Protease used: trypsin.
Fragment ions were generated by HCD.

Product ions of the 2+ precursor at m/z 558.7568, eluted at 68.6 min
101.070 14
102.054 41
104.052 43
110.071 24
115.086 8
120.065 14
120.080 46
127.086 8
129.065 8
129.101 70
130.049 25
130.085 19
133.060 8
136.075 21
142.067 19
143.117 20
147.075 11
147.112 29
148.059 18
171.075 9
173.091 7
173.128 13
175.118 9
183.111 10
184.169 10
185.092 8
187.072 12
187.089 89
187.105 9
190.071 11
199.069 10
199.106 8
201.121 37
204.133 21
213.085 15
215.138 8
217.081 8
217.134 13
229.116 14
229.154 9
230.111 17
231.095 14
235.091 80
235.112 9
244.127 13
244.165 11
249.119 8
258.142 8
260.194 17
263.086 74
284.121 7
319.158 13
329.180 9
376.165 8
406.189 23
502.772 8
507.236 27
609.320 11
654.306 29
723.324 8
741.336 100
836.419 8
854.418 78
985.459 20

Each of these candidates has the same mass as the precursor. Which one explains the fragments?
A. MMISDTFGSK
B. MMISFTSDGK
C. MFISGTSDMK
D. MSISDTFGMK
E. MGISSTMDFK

B.

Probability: 99%
Annotation: 741.336: y7 | 235.091: a2 | 854.418: y8 | 263.086: b2 | 129.101: y1-H2O | 120.080: imm. F | 104.052: imm. M | 201.121: int IS | 654.306: y6 | 147.112: y1 | 507.236: y5 | 406.189: y4 | 204.133: y2 | 985.459: y9 | 130.085: y1-NH3 | 319.158: y3 | 173.128: int IS-CO | 183.111: int IS-H2O | 187.105: y2-NH3 | 249.119: int FT | 723.324: y7-H2O